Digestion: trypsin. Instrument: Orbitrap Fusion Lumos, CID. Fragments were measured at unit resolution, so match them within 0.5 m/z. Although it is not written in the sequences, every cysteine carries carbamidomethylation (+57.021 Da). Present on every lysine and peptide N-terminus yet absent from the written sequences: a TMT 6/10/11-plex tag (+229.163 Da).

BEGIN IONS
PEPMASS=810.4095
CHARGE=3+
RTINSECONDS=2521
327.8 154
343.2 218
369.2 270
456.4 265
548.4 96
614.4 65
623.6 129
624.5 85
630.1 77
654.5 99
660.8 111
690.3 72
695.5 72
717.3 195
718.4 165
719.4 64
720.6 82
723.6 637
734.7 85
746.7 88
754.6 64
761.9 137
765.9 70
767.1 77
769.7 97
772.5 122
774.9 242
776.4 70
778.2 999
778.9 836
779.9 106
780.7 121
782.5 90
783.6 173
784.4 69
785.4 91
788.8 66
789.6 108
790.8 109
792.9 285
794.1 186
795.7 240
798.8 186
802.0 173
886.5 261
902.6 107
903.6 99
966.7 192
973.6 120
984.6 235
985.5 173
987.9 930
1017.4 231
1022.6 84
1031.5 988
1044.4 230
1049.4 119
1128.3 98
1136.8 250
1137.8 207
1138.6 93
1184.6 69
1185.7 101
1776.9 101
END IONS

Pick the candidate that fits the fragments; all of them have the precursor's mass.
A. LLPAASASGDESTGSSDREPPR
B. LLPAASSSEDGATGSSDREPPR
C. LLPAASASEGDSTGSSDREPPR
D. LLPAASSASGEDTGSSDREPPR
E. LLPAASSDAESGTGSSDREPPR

Candidate E. Tally of matched b and y ions: 17 for A, 16 for B, 16 for C, 16 for D and 20 for E.

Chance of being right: 0.99
Fragment ions: 369.2 [y3 +PPR], 654.5 [y5 +RE], 327.8 [y5^2], 623.6 [y12^2], 723.6 [y14^2 +AE], 780.7 [y15^2 +D], 987.9 [y20^2], 1044.4 [y21^2 +L], 343.2 [b1 +L], 456.4 [b2 +L], 695.5 [b5 +PAA], 782.5 [b6 +S], 984.6 [b8 +SD], 1184.6 [b10 +AE], 966.7 [b18^2], 1031.5 [b19^2 +E], 1128.3 [b21^2 +PP], 614.4 [y12-H2O^2], 778.2 [b15-H2O^2], 754.6 [a6], 985.5 [b8 iso1]